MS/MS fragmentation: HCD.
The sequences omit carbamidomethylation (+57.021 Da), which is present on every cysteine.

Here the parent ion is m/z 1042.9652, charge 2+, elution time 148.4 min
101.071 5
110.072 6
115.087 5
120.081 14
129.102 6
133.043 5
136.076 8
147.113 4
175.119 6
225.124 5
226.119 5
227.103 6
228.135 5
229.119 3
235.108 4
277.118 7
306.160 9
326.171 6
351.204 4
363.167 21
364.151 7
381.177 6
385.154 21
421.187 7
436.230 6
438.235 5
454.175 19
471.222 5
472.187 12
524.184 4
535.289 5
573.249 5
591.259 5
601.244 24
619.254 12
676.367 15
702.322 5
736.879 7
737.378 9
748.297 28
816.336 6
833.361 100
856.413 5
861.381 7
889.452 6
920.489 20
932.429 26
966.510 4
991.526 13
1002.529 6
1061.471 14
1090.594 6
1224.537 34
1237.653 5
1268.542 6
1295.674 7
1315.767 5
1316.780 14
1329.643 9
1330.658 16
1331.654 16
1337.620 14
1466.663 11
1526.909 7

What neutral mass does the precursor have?
That works out to 2083.916 Da: (m/z − 1.00728) × 2.

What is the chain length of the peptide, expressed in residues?
The peptide has 16 residues.

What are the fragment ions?
y(2) at 306.160; y(3) at 421.187; y(6) at 833.361; y(7) at 932.429; y(8) at 1061.471; y(9) at 1224.537; y(10) at 1337.620; y(11) at 1466.663; b(2) at 225.124; b(3) at 385.154; b(4) at 472.187; b(5) at 619.254; b(6) at 748.297; b(7) at 861.381; y(6)-NH3 at 816.336; b(4)-H2O at 454.175; b(5)-H2O at 601.244; a(5) at 591.259; int(EV) at 229.119; int(SF) at 235.108; int(FE) at 277.118; int(EVP) at 326.171; int(SFE) at 364.151; int(CSFE) at 524.184; Q immonium at 101.071; F immonium at 120.081; C(cam) immonium at 133.043; Y immonium at 136.076

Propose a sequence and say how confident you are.
[Gln->pyro-Glu]-QLCSFEIYEVPWEDRM
Certainty: very high
Also possible: -

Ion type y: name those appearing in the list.
y2, y3, y6, y7, y8, y9, y10 and y11.

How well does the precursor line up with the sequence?
The m/z should be 1042.9583 in theory, so the error is +6.7 ppm.

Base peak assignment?
m/z 833.361 represents y(6), namely the last 6 residues (PWEDRM), charge 1+.

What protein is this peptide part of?
Cystatin-S (CST4, P01036), residues 116 to 131.